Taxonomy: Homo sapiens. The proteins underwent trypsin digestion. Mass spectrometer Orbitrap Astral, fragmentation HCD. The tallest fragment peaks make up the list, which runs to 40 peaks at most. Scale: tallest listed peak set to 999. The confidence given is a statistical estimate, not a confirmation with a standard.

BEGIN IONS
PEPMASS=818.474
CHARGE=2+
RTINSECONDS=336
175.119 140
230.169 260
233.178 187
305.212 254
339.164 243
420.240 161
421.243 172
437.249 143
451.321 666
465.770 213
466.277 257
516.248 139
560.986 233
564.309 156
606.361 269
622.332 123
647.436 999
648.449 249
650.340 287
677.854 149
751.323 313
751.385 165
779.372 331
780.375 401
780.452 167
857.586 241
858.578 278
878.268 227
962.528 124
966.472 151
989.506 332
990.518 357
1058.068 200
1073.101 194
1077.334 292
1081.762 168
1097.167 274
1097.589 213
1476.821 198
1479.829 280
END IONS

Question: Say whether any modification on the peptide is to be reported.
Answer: Yes, the peptide has a TMTpro tag on the N-terminus and a TMTpro tag on K9.

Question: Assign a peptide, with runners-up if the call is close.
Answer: [TMTpro]-DTEEPLPVK[TMTpro] (confidence 0.98)

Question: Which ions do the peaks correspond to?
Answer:
y1 +K[TMTpro]: 451.321
y3 +PV: 647.436
y5 +PL: 857.586
b1 +[TMTpro]-D: 420.240
b3 +TE: 650.340
b4 +E: 779.372
b6 +PL: 989.506
a3: 622.332
intact tag: 305.212
b6+i: 990.518

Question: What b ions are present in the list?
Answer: b1, b3, b4 and b6.

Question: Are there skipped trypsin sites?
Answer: Zero missed sites.

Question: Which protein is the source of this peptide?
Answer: Protein SON (SON, P18583), residues 1678 to 1686.